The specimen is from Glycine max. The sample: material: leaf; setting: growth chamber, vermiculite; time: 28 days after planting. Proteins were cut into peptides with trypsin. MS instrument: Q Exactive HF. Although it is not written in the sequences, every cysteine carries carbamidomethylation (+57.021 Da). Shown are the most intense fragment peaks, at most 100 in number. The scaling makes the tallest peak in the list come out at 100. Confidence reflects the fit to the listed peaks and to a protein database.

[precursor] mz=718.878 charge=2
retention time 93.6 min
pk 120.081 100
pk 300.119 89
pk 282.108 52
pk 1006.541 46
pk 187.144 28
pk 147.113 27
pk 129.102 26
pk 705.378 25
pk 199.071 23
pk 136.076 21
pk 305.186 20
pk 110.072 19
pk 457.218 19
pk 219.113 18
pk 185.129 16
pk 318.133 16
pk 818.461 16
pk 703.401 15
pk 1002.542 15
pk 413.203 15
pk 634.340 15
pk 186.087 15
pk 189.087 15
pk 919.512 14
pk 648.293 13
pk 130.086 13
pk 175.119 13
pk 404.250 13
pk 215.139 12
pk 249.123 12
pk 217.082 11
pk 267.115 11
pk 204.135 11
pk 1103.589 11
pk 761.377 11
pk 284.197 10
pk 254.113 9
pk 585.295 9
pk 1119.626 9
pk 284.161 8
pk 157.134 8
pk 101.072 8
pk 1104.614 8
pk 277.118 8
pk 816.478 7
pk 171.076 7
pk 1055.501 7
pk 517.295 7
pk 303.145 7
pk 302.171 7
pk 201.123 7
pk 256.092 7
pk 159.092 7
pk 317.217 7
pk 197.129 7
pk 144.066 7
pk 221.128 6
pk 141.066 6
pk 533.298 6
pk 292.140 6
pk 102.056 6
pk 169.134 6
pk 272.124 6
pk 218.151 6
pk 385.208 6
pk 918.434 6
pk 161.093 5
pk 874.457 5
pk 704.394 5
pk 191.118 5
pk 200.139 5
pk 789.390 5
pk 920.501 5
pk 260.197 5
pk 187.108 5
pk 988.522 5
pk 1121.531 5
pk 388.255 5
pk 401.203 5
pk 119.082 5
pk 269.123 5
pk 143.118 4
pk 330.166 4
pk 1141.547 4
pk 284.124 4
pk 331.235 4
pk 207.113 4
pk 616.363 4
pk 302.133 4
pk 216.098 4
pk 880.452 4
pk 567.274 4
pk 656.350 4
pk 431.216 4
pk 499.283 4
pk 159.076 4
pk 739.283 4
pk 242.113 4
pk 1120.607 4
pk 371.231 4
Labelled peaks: immonium E 102.056, y1-H2O 129.102, y1-NH3 130.086, y1 147.113, a2 189.087, b2-H2O 199.071, y2-H2O 200.139, y2-NH3 201.123, b2 217.082, y2 218.151, internal ATE-H2O 284.124, internal TIS-H2O 284.161, b3-H2O 300.119, internal ATE 302.133, internal TIS 302.171, y3 305.186, b3 318.133, internal TEV 330.166, internal ATEV 401.203, y4 404.250, b4-H2O 413.203, b4 431.216, y5 533.298, y6 634.340, y7 705.378, y8 818.461, y9 919.512, y10-H2O 988.522, y10 1006.541, y11 1119.626
Sequence: DTTISTLATEVSAK
Probability: 0.99
Molecular formula: C60H105N15O25
Theoretical neutral mass: 1435.7406 Da
Bond coverage: 12 of 13
Measured neutral mass: 1435.741 Da
Looks chimeric with: GGAFTGEISVEQLK, charge 2, m/z 718.38; its peaks: b3 186.087, y2 260.197, y3 388.255, y4 517.295, y5 616.363, y6 703.401, y7 816.478, y9 1002.542, y10 1103.589